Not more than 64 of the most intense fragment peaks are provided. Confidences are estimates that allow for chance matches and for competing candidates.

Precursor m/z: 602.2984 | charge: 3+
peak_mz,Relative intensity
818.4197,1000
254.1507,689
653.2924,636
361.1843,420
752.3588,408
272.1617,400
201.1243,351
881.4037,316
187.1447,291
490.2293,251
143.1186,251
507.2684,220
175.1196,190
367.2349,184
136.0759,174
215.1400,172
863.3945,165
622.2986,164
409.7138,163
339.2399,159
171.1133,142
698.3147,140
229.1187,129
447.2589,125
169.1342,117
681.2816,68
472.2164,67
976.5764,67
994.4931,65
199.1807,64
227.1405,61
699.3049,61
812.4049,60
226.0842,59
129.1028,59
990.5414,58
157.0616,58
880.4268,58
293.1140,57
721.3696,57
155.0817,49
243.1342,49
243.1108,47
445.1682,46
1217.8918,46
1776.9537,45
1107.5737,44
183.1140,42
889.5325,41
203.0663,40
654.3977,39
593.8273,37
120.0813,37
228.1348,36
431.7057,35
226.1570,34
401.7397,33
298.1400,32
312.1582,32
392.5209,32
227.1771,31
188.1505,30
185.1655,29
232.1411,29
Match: SDNQPGVLIQ[+0.9840]VYEGER
Probability: 99%
Formula: C77H121N21O29
Measured neutral mass: 1803.873 Da
Interpreted peaks: 136.0759: Imm-Y; 175.1196: y1; 203.0663: b2; 254.1507: internal-PGV; 361.1843: y3; 367.2349: internal-PGVL; 445.1682: b4; 472.2164: y4-18; 490.2293: y4; 653.2924: y5; 681.2816: b7-17; 698.3147: b7; 752.3588: y6; 863.3945: y7-18; 881.4037: y7; 994.4931: y8; 1107.5737: y9

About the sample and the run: The origin of the sample is Homo sapiens. Fragmented by HCD.